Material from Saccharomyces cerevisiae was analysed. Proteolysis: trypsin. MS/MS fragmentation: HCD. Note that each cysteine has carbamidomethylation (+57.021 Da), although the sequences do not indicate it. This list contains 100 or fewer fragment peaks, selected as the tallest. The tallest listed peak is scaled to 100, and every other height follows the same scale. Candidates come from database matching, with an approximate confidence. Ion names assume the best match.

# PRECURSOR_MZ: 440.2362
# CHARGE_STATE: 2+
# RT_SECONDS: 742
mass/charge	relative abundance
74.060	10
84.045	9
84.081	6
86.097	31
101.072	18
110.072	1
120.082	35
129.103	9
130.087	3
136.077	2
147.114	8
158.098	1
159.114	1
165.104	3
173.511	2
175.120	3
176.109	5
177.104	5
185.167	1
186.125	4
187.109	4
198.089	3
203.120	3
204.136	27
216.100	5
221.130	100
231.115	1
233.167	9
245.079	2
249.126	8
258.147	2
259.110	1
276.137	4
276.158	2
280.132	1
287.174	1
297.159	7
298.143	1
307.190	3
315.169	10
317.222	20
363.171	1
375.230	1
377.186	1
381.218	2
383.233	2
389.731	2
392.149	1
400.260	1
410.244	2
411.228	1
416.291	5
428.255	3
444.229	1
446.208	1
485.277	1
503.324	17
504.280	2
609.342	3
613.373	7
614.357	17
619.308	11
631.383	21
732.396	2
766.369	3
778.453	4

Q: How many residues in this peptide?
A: Peptide length = 7 residues.

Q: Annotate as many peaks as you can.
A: 175.120: y1 +R, 375.230: y3 +SI, 504.280: y4 +E, 619.308: y5 +D, 732.396: y6 +I, 233.167: a2, 84.045: E-18 immonium, 86.097: L/I immonium, 120.082: F immonium

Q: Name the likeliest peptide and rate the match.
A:
  FIDESIR 90%
Another precursor seems to contribute: TFQSVIGK [z=2] - 147.114: y1, 204.136: y2, 249.126: b2, 317.222: y3, 377.186: b3, 416.291: y4, 503.324: y5, 631.383: y6, 778.453: y7